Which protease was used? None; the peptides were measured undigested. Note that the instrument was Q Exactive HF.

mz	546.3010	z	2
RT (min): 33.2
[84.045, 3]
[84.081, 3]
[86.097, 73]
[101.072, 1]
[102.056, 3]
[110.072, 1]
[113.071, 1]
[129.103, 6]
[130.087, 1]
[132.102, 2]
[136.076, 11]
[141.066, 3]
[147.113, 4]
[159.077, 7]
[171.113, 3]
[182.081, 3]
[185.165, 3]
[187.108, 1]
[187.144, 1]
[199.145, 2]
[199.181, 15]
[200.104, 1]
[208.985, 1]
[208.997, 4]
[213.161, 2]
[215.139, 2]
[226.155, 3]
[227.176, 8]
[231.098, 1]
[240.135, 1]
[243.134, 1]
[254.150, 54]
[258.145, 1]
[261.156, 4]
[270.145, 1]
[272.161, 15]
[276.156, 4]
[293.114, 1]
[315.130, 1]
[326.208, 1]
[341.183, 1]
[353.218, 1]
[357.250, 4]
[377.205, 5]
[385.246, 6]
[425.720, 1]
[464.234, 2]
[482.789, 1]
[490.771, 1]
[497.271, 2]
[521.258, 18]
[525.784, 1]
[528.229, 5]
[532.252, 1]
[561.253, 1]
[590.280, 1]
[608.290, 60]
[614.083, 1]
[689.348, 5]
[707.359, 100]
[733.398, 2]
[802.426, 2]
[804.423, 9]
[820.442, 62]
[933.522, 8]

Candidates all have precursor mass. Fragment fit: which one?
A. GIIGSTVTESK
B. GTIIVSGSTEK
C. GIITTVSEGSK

(B)
Matched ions (b and y): 3 for A, 12 for B and 4 for C.

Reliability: 0.99
Fragment ions: y1 147.11; y2 276.16; y3 377.21; y4 464.23; y5 521.26; y6 608.29; y7 707.36; y8 820.44; y9 933.52; b2 159.08; b3 272.16; b4 385.25; y1-H2O 129.10; y1-NH3 130.09; y2-H2O 258.15; y6-H2O 590.28; y7-H2O 689.35; y8-H2O 802.43; b2-H2O 141.07; b3-H2O 254.15; a4 357.25; int. IV-CO 185.17; int. VS 187.11; int. TI-CO 187.14; int. II-CO 199.18; int. IV 213.16; int. TI 215.14; int. II 227.18; int. TE 231.10; imm. E-H2O 84.05; imm. K-NH3 84.08; imm. L/I 86.10; imm. E 102.06